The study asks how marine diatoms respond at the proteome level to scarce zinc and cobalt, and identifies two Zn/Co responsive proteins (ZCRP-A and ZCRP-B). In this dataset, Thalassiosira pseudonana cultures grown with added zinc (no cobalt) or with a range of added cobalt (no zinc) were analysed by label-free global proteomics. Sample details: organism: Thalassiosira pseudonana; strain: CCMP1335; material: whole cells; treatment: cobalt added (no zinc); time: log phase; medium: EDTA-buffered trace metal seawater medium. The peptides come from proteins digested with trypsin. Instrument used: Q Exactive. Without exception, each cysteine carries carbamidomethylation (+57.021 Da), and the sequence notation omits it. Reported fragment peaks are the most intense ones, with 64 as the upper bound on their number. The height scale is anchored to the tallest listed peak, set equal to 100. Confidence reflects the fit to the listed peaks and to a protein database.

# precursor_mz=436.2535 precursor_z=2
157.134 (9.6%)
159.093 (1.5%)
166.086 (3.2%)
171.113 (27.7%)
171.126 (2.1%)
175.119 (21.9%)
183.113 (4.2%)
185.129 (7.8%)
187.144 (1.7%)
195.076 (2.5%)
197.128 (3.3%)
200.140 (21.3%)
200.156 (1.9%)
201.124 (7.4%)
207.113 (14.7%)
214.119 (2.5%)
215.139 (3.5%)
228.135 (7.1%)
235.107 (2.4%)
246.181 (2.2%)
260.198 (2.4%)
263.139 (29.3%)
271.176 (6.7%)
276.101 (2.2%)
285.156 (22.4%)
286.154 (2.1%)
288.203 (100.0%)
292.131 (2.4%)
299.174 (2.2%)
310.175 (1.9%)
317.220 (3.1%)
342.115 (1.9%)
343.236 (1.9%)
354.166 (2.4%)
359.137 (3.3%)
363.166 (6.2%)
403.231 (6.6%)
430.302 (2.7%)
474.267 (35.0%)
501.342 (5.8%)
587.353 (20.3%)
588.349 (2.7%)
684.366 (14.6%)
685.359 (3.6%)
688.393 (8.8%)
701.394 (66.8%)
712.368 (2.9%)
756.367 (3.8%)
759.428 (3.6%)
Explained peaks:
- y1 +R, 175.119
- y2 +L, 288.203
- y3 +D, 403.231
- y4 +A, 474.267
- y5 +I, 587.353
- y6 +N, 701.394
- b2 +AV, 171.113
- b3 +N, 285.156
- y2-NH3, 271.176
- y6-NH3, 684.366
- internal IA-CO, 157.134
- internal IA, 185.129
- internal NI-CO, 200.140
- internal VN, 214.119
- internal NI, 228.135
- internal NIA, 299.174
Sequences that fit:
- AVNIADLR (very strong)
Calculated monoisotopic mass: 870.4923 Da | Cleavages seen: 6 of 7 | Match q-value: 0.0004 | Neutral mass: 870.492 Da